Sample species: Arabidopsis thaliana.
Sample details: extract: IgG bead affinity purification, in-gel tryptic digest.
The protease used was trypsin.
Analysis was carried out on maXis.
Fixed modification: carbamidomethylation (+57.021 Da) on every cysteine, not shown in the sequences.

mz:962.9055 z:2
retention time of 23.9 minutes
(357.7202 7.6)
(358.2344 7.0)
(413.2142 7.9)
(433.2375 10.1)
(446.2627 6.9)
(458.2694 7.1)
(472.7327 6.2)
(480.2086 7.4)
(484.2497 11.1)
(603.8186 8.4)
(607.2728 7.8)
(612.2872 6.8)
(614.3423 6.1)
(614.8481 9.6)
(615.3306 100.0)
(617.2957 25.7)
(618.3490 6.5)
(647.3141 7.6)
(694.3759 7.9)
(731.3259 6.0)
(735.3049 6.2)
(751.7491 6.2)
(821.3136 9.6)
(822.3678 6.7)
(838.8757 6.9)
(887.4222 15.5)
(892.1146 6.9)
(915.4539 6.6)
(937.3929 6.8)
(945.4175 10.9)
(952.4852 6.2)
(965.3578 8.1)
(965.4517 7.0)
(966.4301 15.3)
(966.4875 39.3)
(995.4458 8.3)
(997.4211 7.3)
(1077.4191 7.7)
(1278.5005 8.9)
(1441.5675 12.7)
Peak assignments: 1441.57 y12, 484.25 b5, 1278.50 y11, 413.21 b4, 1077.42 y9, 647.31 b6
Potential peptides:
#1 NINAAYNSNPNDEDAM[Oxidation]R: probable, 90%
Mods: oxidation on M16 | Chemical formula: C76H117N25O32S | Calculated monoisotopic mass: 1923.8017 Da | Error: -2.7 ppm | Explained intensity: 12% | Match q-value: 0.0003 | Stretches of unproven order: N1-A4, N7-S8, N9-R17